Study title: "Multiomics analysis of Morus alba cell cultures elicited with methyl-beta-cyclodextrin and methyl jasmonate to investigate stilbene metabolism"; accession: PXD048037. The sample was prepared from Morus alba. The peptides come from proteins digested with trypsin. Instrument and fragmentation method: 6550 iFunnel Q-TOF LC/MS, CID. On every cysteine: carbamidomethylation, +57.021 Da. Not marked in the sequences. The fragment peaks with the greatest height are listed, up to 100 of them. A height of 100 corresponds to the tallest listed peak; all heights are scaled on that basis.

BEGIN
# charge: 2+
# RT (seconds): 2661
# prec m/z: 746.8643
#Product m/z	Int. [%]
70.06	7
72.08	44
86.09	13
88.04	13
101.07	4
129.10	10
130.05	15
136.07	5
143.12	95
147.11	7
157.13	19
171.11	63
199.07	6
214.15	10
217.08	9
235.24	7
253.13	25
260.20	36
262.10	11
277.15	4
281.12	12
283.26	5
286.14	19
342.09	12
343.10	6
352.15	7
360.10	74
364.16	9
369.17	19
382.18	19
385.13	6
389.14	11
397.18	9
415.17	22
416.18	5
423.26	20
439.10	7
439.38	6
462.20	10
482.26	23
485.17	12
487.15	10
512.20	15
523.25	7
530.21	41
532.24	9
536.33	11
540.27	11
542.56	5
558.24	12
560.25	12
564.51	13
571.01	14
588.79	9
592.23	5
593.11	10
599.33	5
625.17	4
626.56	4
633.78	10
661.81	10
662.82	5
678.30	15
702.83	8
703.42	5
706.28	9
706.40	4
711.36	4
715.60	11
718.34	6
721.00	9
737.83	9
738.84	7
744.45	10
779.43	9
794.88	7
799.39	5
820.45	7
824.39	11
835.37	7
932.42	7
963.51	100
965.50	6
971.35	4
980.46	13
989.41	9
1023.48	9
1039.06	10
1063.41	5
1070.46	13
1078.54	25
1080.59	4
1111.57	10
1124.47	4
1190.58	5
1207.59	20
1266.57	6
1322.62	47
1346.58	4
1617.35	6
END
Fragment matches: 147.11 is y1 +K; 260.20 is y2 +L; 423.26 is y3 +Y; 779.43 is y6 +NEL; 963.51 is y8 +PS; 482.26 is y8++; 1078.54 is y9 +D; 1207.59 is y10 +E; 1322.62 is y11 +D; 661.81 is y11++; 171.11 is b2 +AV; 286.14 is b3 +D; 415.17 is b4 +E; 530.21 is b5 +D; 1070.46 is b10; 702.83 is y12-NH3++; 512.20 is b5-H2O; 143.12 is a2; 342.09 is DED-H2O internal; 360.10 is DED internal; 70.06 is P immonium; 72.08 is V immonium; 136.07 is Y immonium
Call: AVDEDPSNELYLK (prob. 99%)
Modified residues: none; Theoretical neutral mass: 1491.7093 Da; Intensity explained: 51%; Bond coverage: 8 of 12; Measured neutral mass: 1491.714 Da